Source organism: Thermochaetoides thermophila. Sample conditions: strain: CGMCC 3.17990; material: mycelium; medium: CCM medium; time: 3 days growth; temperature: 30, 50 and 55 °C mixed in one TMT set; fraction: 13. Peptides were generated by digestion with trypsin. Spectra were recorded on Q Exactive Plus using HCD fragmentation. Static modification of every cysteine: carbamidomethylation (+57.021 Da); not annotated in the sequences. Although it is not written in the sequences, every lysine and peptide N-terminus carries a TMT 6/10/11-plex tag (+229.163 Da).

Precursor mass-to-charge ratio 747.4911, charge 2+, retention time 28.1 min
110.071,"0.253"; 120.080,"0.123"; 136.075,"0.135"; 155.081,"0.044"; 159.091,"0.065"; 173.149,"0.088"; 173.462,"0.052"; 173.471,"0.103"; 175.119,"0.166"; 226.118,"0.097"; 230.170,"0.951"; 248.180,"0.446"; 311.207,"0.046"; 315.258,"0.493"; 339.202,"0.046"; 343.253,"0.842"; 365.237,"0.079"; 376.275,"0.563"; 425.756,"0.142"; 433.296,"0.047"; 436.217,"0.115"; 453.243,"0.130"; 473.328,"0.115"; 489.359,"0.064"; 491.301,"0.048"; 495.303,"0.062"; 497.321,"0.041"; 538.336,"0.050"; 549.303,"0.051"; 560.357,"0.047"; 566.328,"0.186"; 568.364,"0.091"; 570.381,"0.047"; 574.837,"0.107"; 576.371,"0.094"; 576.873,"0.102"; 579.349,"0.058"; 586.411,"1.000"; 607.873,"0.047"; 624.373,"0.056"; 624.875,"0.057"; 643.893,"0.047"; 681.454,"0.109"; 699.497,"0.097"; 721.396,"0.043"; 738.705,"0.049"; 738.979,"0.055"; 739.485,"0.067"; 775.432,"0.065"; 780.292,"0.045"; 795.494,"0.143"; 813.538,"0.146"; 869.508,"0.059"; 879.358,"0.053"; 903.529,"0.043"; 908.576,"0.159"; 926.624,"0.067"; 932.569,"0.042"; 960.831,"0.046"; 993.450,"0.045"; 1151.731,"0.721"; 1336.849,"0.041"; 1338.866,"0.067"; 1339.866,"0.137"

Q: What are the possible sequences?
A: IPGAINIPIK
Estimated confidence: very high

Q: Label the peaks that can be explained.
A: internal PG 155.081 | internal PGA 226.118 | cleaved tag 230.170 | a1 315.258 | internal PGAI 339.202 | b1 343.253 | y1 376.275 | internal PGAIN 453.243 | y2 489.359 | internal PGAINI 566.328 | b4 568.364 | y9^2+ 576.371 | y9^2+ 13C 576.873 | y3 586.411 | b5 681.454 | y4 699.497 | precursor-17^2+ 738.979 | precursor-17^2+ 13C 739.485 | b6 795.494 | y5 813.538 | b7 908.576 | y6 926.624 | y9 1151.731

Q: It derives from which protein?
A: Thiosulfate sulfurtransferase-like protein (CTHT_0029770, G0S8G2, Chaetomium thermophilum), residues 145 to 154.

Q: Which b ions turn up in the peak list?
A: b1, b4, b5, b6 and b7.

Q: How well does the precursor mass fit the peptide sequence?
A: We calculate m/z 747.4946, so the error is -4.7 ppm.